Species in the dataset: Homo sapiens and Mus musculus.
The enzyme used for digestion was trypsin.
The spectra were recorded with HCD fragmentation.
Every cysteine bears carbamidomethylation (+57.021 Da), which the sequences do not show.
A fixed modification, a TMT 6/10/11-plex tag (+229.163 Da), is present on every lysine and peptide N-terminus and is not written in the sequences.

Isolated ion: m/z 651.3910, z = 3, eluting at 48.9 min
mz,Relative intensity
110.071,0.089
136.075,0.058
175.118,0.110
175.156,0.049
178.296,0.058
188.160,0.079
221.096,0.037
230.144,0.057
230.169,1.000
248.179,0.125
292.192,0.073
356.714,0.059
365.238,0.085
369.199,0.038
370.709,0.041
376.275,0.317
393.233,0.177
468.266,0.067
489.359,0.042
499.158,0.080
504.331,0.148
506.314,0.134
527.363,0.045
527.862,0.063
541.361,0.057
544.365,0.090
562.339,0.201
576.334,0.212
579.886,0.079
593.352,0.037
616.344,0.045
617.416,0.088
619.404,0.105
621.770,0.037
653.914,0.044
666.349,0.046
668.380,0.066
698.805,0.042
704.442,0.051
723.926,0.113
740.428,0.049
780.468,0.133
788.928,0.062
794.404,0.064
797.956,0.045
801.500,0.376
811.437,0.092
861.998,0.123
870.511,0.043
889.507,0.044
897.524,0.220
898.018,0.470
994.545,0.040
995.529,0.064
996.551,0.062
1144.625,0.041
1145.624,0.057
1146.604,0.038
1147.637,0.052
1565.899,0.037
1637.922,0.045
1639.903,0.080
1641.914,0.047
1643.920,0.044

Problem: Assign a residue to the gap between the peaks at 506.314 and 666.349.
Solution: Subtraction gives 160.035, which matches the residue mass of cysteine (C) with carbamidomethylation (160.031).

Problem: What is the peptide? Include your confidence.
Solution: YICQKPSIQK
Posterior probability: 0.99
Not ruled out: none

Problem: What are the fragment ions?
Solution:
- imm(Y), 136.075
- cleaved tag, 230.169
- a1, 365.238
- y1, 376.275
- b1, 393.233
- y2, 504.331
- b2, 506.314
- b5^2, 576.334
- y6^2, 579.886
- b6-17^2, 616.344
- y3, 617.416
- b3, 666.349
- b7^2, 668.380
- y4, 704.442
- y8^2, 723.926
- y9^2, 780.468
- b4, 794.404
- y5, 801.500

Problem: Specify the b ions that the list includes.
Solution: b1, b2, b3, b4, b5 and b7.